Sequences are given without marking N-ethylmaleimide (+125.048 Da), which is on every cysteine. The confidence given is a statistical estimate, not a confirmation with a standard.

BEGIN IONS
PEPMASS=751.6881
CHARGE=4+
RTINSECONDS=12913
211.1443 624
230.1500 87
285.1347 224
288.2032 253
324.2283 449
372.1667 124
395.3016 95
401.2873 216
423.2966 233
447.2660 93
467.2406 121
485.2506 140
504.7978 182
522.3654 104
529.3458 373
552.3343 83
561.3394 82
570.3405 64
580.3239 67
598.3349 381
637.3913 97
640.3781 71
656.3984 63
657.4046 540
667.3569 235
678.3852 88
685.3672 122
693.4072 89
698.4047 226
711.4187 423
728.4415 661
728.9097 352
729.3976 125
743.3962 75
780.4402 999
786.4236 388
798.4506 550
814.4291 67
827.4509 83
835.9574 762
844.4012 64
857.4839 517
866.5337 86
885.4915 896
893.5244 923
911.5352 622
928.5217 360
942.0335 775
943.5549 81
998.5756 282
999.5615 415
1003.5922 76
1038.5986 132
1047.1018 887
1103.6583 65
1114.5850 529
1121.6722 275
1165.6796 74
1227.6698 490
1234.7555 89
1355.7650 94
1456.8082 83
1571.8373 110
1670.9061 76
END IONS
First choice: FHSILISIPLLVVDTKLDAAEAQQLLR
Confidence in the match: 0.99
Modifications: none; Chemical formula: C138H231N35O39; Calculated mass: 3002.7168 Da; Mass error: +2.1 ppm; Explained intensity: 92%; Cleavages seen: 24 of 26; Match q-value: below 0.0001; Protein: Coatomer subunit alpha (alphaCOP, O77285); Location: 1039-1065; Protein's organism: Drosophila melanogaster; Order not shown by the fragments: F1-H2, L26-R27
Assigned peaks:
* 211.14 = int(IP)
* 230.15 = int(TK)
* 285.13 = b2
* 288.20 = y2
* 324.23 = int(IPL)
* 372.17 = b3
* 401.29 = y3
* 423.30 = int(PLLV)
* 447.27 = b8-H2O 2+
* 467.24 = b4-H2O
* 485.25 = b4
* 504.80 = b9 2+
* 522.37 = int(PLLVV)
* 529.35 = y4
* 552.33 = b10-H2O 2+
* 561.34 = b10 2+
* 570.34 = a5
* 580.32 = b5-H2O
* 598.33 = b5
* 637.39 = int(PLLVVD)
* 640.38 = y5-NH3
* 657.40 = y5
* 678.39 = y12 2+
* 693.41 = b6-H2O
* 698.40 = y19 3+
* 711.42 = b6
* 728.44 = y6
* 728.91 = y13 2+
* 780.44 = b7-H2O
* 786.42 = y14 2+
* 798.45 = b7
* 827.45 = y15-NH3 2+
* 835.96 = y15 2+
* 857.48 = y7
* 885.49 = y16 2+
* 893.52 = b8-H2O
* 911.54 = b8
* 928.52 = y8
* 942.03 = y17 2+
* 998.58 = y18 2+
* 999.56 = y9
* 1047.10 = y19 2+
* 1114.59 = y10
* 1121.67 = b10
* 1227.67 = y11
* 1234.76 = b11
* 1355.77 = y12
* 1456.81 = y13
* 1571.84 = y14
* 1670.91 = y15

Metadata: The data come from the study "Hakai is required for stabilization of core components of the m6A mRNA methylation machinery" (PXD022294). The sample material stems from Drosophila melanogaster. Experimental condition: strain: S2R+; material: cells; genotype: control knockdown (lacZ dsRNA). The digesting enzyme was trypsin. The measurements used Q Exactive Plus as the mass spectrometer and HCD for fragmentation.